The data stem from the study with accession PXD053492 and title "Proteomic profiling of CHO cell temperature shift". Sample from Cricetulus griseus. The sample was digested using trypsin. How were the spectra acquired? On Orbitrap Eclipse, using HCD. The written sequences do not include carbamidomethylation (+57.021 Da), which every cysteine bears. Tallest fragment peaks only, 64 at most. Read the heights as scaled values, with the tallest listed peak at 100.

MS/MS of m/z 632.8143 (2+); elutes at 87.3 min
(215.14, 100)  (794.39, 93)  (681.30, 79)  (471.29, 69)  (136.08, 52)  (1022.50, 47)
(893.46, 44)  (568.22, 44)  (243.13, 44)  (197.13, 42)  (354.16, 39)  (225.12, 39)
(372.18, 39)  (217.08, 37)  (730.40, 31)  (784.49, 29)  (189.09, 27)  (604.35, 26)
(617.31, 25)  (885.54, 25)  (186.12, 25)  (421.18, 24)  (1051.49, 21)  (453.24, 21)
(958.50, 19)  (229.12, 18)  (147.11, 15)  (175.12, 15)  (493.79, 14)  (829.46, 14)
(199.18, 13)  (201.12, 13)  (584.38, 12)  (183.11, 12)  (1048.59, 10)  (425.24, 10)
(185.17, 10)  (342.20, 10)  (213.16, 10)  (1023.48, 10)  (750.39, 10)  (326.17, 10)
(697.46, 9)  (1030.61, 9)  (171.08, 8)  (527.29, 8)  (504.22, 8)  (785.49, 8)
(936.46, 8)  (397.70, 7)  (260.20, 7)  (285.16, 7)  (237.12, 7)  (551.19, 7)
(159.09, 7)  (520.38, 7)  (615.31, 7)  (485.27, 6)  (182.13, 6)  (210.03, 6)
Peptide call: ELEVLLM[Oxidation]CNK
Match confidence: 0.99
Theoretical neutral mass: 1263.6203 Da
Share of listed intensity explained: 56%
Backbone bonds with an ion: 7 of 9
Measured neutral mass: 1263.614 Da
Marked peaks: y1 (147.11) | y3 (421.18) | y4 (568.22) | y5 (681.30) | y6 (794.39) | y6²⁺ (397.70) | y7 (893.46) | y8 (1022.50) | b2 (243.13) | b3 (372.18) | y4-CH4SO (504.22) | y4-NH3 (551.19) | y5-CH4SO (617.31) | y7-CH4SO (829.46) | y8-CH4SO (958.50) | b2-H2O (225.12) | b3-H2O (354.16) | b4-H2O (453.24) | a2 (215.14) | internal VL-CO (185.17) | internal EV-CO (201.12) | internal VL (213.16) | internal EV (229.12) | internal LEV (342.20)
Looks chimeric with: SEYTSLIPNLK (2+, m/z 632.84): b2 (217.08) | y2 (260.20) | y4 (471.29) | y6 (697.46) | y7 (784.49) | y8 (885.54)